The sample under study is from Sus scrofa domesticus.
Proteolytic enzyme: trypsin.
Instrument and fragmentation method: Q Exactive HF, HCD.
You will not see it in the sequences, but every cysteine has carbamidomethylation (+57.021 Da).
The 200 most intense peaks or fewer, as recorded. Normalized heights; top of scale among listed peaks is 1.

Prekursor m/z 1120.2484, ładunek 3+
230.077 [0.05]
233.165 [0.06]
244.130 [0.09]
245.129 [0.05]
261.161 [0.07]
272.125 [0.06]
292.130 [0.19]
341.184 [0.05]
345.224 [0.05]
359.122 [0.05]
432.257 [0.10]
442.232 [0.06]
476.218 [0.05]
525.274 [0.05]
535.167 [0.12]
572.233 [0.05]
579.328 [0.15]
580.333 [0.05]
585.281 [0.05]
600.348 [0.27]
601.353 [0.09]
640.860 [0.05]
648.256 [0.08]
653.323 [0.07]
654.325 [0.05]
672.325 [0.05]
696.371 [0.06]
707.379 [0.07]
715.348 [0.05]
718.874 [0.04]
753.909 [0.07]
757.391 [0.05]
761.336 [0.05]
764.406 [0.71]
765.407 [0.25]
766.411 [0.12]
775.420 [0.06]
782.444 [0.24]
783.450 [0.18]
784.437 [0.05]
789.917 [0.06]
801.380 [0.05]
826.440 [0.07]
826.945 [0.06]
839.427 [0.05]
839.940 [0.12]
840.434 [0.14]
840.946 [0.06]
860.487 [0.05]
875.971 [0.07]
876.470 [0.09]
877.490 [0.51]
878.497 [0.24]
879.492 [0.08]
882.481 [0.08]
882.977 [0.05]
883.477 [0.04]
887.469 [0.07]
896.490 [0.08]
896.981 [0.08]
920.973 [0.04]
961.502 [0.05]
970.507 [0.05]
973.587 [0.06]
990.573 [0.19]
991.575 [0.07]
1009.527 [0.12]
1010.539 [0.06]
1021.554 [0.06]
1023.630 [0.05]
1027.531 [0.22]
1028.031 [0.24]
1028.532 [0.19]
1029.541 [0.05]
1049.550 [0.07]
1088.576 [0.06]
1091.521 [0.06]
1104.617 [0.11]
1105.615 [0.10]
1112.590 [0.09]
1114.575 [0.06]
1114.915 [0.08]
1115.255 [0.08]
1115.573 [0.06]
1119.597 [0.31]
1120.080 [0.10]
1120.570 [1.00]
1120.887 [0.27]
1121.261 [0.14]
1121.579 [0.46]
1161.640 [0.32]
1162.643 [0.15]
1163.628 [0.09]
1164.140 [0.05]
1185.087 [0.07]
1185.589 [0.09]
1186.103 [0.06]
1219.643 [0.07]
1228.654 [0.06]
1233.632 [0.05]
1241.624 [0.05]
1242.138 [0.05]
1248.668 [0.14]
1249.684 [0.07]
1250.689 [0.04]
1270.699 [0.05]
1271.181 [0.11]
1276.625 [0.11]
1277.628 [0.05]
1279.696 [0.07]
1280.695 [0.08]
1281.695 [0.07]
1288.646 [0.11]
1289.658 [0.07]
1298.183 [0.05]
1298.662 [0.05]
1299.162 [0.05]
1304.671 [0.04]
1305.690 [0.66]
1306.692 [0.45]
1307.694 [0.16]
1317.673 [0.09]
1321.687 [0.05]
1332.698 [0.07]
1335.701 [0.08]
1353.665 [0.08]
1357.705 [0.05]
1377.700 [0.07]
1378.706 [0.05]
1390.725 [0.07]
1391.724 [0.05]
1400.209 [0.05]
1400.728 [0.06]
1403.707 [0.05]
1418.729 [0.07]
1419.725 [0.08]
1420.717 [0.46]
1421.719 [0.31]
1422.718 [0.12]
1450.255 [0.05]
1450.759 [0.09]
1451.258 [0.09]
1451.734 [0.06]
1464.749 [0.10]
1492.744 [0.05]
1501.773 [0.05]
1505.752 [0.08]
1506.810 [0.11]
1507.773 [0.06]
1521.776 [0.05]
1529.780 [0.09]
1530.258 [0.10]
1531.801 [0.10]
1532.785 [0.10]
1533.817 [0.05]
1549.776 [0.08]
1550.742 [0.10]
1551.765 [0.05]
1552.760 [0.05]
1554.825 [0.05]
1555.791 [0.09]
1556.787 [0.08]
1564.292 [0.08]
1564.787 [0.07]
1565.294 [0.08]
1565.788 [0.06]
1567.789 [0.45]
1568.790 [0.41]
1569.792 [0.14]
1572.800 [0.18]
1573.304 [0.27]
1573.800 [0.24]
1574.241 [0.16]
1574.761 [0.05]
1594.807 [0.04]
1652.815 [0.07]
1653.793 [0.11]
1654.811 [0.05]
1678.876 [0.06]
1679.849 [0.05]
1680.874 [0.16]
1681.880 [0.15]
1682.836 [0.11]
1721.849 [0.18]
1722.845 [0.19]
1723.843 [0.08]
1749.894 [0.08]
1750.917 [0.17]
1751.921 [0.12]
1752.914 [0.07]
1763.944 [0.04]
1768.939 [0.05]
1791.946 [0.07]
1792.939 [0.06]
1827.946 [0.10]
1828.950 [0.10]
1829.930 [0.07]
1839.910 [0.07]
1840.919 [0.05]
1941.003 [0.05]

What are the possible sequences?
TLSGTTEESKRDILFLFDGSGNLLGQFSAVR (very strong)

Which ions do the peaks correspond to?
{"233.165": "LF-CO internal", "261.161": "LF internal", "341.184": "b4-H2O", "345.224": "y3", "432.257": "y4", "442.232": "b5-H2O", "579.328": "y5", "580.333": "y5 13C", "653.323": "b12++", "672.325": "b7-H2O", "707.379": "y6", "757.391": "b14-H2O++", "764.406": "y7", "765.407": "y7 13C", "766.411": "y7 13C2", "839.940": "b15++", "840.434": "b15++ 13C", "877.490": "y8", "878.497": "y8 13C", "879.492": "y8 13C2", "887.469": "b16-H2O++", "896.490": "b16++", "961.502": "b17-NH3++", "990.573": "y9", "991.575": "y9 13C", "1027.531": "b18++", "1028.031": "b18++ 13C", "1028.532": "b18++ 13C2", "1104.617": "y10", "1105.615": "y10 13C", "1114.575": "prec-NH3+++", "1114.915": "prec-NH3+++ 13C", "1115.255": "prec-NH3+++ 13C2", "1161.640": "y11", "1162.643": "y11 13C", "1185.087": "b22++", "1185.589": "b22++ 13C", "1241.624": "b23++", "1248.668": "y12", "1270.699": "y23++", "1288.646": "y13-NH3", "1289.658": "y13-NH3 13C", "1298.183": "b24++", "1305.690": "y13", "1306.692": "y13 13C", "1307.694": "y13 13C2", "1317.673": "b25-H2O++", "1390.725": "b26++", "1403.707": "y14-NH3", "1418.729": "b13", "1419.725": "b13 13C", "1420.717": "y14", "1421.719": "y14 13C", "1422.718": "y14 13C2", "1450.255": "y26++", "1450.759": "y26++ 13C", "1451.258": "y26++ 13C2", "1507.773": "b28++", "1531.801": "b14", "1549.776": "y15-H2O", "1550.742": "y15-NH3", "1564.292": "y29-NH3++", "1564.787": "y29-NH3++ 13C", "1565.294": "y29-NH3++ 13C2", "1565.788": "y29-NH3++ 13C3", "1567.789": "y15", "1568.790": "y15 13C", "1569.792": "y15 13C2", "1572.800": "y29++", "1573.304": "y29++ 13C", "1573.800": "y29++ 13C2", "1678.876": "b15", "1680.874": "y16", "1681.880": "y16 13C", "1791.946": "b16", "1792.939": "b16 13C", "1827.946": "y17", "1828.950": "y17 13C", "1941.003": "y18"}

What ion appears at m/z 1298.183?
Identity of m/z 1298.183: b24++ - the first 24 residues (TLSGTTEESKRDILFLFDGSGNLL), charge 2+.

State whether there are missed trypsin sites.
2 skipped, after K10 and R11.